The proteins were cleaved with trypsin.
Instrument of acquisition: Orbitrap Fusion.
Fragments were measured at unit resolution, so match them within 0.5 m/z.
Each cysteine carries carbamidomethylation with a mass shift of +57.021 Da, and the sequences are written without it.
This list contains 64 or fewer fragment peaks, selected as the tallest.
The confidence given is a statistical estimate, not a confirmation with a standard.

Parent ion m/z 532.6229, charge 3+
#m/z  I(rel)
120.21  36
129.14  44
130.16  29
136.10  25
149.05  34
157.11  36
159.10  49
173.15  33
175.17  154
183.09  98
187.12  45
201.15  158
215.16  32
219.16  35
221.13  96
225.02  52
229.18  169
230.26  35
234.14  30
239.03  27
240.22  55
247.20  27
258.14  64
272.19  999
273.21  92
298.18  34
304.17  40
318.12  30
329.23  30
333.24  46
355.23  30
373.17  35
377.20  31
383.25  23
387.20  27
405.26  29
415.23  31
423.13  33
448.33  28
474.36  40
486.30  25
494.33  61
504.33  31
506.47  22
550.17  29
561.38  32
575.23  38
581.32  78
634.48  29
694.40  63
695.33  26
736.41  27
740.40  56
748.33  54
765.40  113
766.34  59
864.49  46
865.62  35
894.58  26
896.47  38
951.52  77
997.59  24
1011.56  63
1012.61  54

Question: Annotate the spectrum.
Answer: 175.17 is y1 +R, 272.19 is y2 +P, 387.20 is y3 +D, 581.32 is y5 +GH, 694.40 is y6 +I, 765.40 is y7 +A, 383.25 is y7^2, 864.49 is y8 +V, 1011.56 is y9 +F, 506.47 is y9^2, 229.18 is b2 +LD, 486.30 is b5 +VTG, 157.11 is y1-H2O, 997.59 is b10-H2O, 201.15 is a2, 695.33 is y6 isotope, 766.34 is y7 isotope

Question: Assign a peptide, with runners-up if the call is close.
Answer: LDVTGVFVAIGHDPR (prob. 0.99)

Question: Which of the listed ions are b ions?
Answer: b2 and b5.

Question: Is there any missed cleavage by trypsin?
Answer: It has none.

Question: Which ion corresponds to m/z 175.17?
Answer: The peak at m/z 175.17 is the ion y1, which here means the last residue (R), charge 1+.

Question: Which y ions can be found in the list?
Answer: y1, y2, y3, y5, y6, y7, y8 and y9.